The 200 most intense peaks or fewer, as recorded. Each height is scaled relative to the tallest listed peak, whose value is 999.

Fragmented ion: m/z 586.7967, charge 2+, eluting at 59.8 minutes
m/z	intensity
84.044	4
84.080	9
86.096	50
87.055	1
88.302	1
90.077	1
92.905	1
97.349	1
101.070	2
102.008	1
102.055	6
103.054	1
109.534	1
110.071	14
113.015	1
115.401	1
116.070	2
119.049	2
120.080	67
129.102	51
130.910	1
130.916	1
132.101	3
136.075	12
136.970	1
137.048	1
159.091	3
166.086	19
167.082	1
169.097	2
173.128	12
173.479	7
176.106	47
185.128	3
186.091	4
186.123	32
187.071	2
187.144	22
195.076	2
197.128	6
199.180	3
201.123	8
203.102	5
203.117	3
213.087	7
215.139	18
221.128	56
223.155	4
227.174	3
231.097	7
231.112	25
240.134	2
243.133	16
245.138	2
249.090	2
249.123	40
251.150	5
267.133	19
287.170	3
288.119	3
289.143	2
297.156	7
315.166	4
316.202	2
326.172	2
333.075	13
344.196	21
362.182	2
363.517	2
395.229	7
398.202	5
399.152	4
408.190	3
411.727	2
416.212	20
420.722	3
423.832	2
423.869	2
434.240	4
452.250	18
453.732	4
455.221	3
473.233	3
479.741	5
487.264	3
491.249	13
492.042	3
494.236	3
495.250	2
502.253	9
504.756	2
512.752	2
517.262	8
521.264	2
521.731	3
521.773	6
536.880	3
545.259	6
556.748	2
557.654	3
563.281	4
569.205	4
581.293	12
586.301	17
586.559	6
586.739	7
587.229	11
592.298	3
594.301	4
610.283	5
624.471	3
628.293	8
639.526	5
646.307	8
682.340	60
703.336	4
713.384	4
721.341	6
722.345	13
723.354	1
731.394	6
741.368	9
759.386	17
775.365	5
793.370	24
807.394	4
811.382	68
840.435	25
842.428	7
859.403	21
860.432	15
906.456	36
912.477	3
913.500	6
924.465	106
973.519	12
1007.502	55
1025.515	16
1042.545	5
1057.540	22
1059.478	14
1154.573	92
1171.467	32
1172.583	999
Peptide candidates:
  FTIETEGKTF (0.99)
Molecular formula: C54H81N11O18
Precursor mass error: +2.3 ppm
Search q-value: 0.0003
Precursor neutral mass: 1171.579 Da
Order not shown by the fragments: none
Peaks accounted for: y(1) (166.086), y(2) (267.133), y(3) (395.229), y(4) (452.250), y(5) (581.293), y(6) (682.340), y(7) (811.382), y(8) (924.465), y(9) (1025.515), b(2) (249.123), b(4) (491.249), b(5) (592.298), b(6) (721.341), b(8) (906.456), b(8)++ (453.732), b(9) (1007.502), y(4)-H2O (434.240), y(5)-H2O (563.281), y(7)-H2O (793.370), b(2)-H2O (231.112), b(3)-H2O (344.196), b(9)-H2O++ (495.250), a(2) (221.128), prec (1172.583), int. GKT (287.170), int. TEG (288.119), int. EGK-H2O (297.156), int. EGK (315.166), int. TEGK (416.212), E-H2O immonium (84.044), K-NH3 immonium (84.080), L/I immonium (86.096), E immonium (102.055), F immonium (120.080)

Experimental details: Organism(s): Homo sapiens. The sample: run type: fraction series; strain: SK-N-MC expressing HLA-A*02:01; material: cells; health: Ewing sarcoma; treatment: untreated; extract: HLA class I peptides (bb7.2 immunoprecipitation); fraction: 10. The workflow contained no protease digestion step. What were the spectra measured on? Orbitrap Fusion.